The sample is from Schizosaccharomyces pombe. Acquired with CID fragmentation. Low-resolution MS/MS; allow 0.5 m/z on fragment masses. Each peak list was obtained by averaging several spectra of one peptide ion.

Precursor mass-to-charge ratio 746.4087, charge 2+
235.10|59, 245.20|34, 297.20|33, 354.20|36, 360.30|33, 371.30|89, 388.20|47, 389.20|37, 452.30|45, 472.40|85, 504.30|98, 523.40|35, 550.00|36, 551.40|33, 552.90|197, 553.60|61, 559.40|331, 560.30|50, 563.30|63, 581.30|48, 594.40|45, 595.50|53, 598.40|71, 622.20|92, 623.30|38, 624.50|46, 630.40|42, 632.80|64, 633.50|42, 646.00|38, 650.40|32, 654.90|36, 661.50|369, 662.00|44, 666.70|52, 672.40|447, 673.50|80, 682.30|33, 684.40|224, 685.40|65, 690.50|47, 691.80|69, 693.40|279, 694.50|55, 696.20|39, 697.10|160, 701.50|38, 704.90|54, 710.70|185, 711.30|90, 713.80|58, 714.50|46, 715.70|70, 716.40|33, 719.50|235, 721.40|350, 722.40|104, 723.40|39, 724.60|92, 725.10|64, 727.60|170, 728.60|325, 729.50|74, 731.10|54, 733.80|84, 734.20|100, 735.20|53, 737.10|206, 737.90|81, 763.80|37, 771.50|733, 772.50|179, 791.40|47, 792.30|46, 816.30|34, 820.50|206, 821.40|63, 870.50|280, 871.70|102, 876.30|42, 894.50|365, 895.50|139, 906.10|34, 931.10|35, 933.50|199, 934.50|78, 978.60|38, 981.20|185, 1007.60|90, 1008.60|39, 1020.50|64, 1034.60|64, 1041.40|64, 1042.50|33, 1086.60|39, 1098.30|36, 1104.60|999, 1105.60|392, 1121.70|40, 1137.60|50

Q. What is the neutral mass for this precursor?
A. Taking the proton mass 1.00728 off the m/z and then multiplying by 2 gives 1490.803 Da.

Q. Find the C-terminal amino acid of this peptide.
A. The residue is arginine (R).

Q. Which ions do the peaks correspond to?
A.
371.30 → y3 +PVR
472.40 → y4 +T
559.40 → y5 +S
672.40 → y6 +I
771.50 → y7 +V
870.50 → y8 +V
1007.60 → y9 +H
504.30 → y9 2+
1104.60 → y10 +P
552.90 → y10 2+
661.50 → y12 2+ +GC[Carbamidomethyl]
697.10 → y13 2+ +A
388.20 → b4
622.20 → b6 +PH
721.40 → b7 +V
820.50 → b8 +V
933.50 → b9 +I
1020.50 → b10 +S
1121.70 → b11 +T
354.20 → y3-NH3
693.40 → a7
560.30 → y5 M+1
623.30 → b6 M+1
673.50 → y6 M+1
722.40 → b7 M+1
772.50 → y7 M+1
821.40 → b8 M+1
934.50 → b9 M+1
1008.60 → y9 M+1
1105.60 → y10 M+1

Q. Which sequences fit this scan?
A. VAGC[Carbamidomethyl]PHVVISTPVR - confident, 99%